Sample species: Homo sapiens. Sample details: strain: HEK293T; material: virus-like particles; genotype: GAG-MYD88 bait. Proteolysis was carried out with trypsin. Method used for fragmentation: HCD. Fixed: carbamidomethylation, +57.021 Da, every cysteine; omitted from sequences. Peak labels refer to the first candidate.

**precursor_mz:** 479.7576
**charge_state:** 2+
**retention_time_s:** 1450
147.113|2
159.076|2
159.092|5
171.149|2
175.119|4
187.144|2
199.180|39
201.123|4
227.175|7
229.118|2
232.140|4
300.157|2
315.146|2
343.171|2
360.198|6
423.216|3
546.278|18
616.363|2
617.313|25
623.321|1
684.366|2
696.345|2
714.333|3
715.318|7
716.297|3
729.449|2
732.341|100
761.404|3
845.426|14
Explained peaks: 175.119 = y1 +R, 232.140 = y2 +G, 360.198 = y3 +Q, 546.278 = y4 +W, 617.313 = y5 +A, 732.341 = y6 +D, 845.426 = y7 +L, 423.216 = y7²⁺, 227.175 = b2 +LL, 343.171 = y3-NH3, 714.333 = y6-H2O, 715.318 = y6-NH3, 199.180 = a2, 201.123 = internal LD-CO, 229.118 = internal LD, 300.157 = internal LDA, 315.146 = internal WQ, 159.092 = W immonium
ID: LLDAWQGR (high, 99%)
PTMs: none
Mass error: -2.7 ppm
Share of listed intensity explained: 92%
Protein match: Myeloid differentiation primary response protein MyD88 (MYD88, Q99836)
Neutral mass: 957.501 Da
Residues whose order the peaks leave open: none